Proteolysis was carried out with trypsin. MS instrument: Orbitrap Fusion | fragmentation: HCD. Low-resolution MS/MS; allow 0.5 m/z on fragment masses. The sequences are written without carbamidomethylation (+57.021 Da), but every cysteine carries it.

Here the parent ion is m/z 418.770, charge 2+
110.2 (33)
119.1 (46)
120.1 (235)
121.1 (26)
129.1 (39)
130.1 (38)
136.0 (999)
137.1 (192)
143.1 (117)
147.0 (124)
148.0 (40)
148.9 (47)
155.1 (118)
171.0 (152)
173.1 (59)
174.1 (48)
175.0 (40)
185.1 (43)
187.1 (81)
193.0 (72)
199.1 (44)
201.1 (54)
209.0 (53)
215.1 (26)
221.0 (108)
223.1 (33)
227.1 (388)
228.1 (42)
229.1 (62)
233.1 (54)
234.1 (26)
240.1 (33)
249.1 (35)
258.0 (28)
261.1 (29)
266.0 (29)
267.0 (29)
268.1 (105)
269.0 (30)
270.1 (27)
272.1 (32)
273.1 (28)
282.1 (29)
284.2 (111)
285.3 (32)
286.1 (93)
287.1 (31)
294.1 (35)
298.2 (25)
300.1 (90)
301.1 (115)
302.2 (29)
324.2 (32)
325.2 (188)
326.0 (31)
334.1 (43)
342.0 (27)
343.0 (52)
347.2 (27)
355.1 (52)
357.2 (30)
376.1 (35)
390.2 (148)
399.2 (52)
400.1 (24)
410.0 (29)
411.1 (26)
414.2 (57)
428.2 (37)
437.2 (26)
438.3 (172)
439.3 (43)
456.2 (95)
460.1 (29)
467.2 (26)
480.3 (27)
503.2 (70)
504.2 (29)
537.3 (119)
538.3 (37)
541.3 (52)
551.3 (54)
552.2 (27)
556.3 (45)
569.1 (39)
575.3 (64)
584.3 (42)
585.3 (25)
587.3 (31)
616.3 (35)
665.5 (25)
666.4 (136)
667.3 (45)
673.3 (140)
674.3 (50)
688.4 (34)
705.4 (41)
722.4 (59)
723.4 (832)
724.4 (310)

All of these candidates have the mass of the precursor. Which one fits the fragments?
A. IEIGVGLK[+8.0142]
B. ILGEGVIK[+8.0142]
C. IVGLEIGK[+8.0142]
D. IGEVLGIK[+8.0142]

Candidate D, IGEVLGIK[+8.0142]. In terms of matched b and y ions, the counts are 6 for A, 6 for B, 6 for C and 13 for D.

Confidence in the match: 99%
Annotated peaks:
- 155.1: y1
- 268.1: y2
- 325.2: y3
- 438.3: y4
- 537.3: y5
- 666.4: y6
- 723.4: y7
- 171.0: b2
- 300.1: b3
- 399.2: b4
- 705.4: y7-H2O
- 282.1: b3-H2O
- 551.3: b6-H2O
- 143.1: a2
- 272.1: a3
- 439.3: y4 13C
- 538.3: y5 13C
- 667.3: y6 13C
- 724.4: y7 13C